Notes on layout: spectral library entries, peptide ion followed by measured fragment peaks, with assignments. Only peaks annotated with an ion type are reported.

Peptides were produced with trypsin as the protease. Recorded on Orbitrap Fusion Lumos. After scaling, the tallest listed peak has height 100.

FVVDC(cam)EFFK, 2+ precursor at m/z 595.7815
120.081 85 Imm-F
129.102 19 y1-H2O
130.086 20 y1-NH3
147.113 48 y1
219.149 100 a2
247.144 27 b2
294.180 10 y2
375.132 40 internal VDC(cam)
405.109 11 internal DC(cam)E
437.149 8 internal C(cam)EF
441.250 16 y3
504.175 9 internal VDC(cam)E
552.178 8 internal DC(cam)EF
730.321 27 y5
845.348 40 y6
944.416 93 y7
Confidence: 99%

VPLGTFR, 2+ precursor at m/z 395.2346
158.092 3 y1-NH3
169.133 11 a2
175.119 11 y1
183.149 43 internal PL-CO
197.128 10 b2
211.143 10 internal PL
268.165 3 internal PLG
305.160 4 y2-NH3
322.188 2 y2
423.233 2 y3
462.244 4 y4-H2O
463.232 4 y4-NH3
480.255 99 y4
575.332 2 y5-H2O
576.315 4 y5-NH3
593.339 100 y5
672.379 1 y6-H2O
673.366 3 y6-NH3
690.392 74 y6
Confidence: 99%